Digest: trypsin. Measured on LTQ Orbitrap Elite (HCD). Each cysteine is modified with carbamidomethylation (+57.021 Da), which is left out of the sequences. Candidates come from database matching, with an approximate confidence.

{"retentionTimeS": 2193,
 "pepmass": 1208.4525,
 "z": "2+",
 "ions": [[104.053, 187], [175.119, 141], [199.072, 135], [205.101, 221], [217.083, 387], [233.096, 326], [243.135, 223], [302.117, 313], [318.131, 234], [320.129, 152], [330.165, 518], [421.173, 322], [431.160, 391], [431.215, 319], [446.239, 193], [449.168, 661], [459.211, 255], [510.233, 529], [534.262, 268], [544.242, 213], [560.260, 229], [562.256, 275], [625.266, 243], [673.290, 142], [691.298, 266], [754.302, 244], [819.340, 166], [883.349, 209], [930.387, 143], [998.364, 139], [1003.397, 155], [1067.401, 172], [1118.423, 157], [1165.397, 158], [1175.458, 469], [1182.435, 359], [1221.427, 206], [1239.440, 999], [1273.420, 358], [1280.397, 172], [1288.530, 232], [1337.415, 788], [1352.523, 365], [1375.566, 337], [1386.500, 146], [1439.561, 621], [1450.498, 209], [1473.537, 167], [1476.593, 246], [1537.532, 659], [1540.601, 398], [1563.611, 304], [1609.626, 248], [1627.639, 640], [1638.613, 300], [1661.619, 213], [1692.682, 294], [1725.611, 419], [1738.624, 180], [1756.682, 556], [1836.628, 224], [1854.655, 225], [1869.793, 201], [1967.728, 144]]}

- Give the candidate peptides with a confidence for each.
  - MTSELESTSLGDS[Phospho]DEEDTM[Oxidation]SR - 0.99

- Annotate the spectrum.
  1239.440 y11-H3PO4 | 1337.415 y11 | 449.168 b4 | 1537.532 y13 | 1627.639 y15-H3PO4 | 1439.561 y13-H3PO4 | 1756.682 y16-H3PO4 | 510.233 y4 | 330.165 int. SEL | 1725.611 y15 | 1540.601 y14-H3PO4 | 431.160 b4-H2O | 217.083 int. SE | 1352.523 y12-H3PO4 | 1182.435 y10-H3PO4 | 1273.420 y11-CH4SO | 233.096 b2 | 421.173 a4 | 431.215 int. TSEL | 302.117 b3-H2O | 562.256 b5 | 534.262 a5 | 691.298 b6 | 459.211 int. SELE | 754.302 y6 | 625.266 y5 | 318.131 int. TSE | 1854.655 y16 | 1836.628 y16-H2O | 243.135 int. EL | 205.101 a2 | 1661.619 y15-CH4SO | 544.242 b5-H2O | 1450.498 y12 | 883.349 y7 | 1869.793 y17-H3PO4 | 104.053 imm M | 1067.401 y9-H3PO4 | 1280.397 y10 | 1473.537 y13-CH4SO | 320.129 b3 | 1386.500 y12-CH4SO | 1967.728 y17 | 673.290 b6-H2O | 175.119 y1 | 998.364 y8 | 199.072 int. SE-H2O

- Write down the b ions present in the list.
  b2, b3, b4, b5 and b6.

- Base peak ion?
  m/z 1239.440 is labelled y11-H3PO4, which refers to the last 11 residues (GDSDEEDTMSR), charge 1+ after loss of phosphoric acid.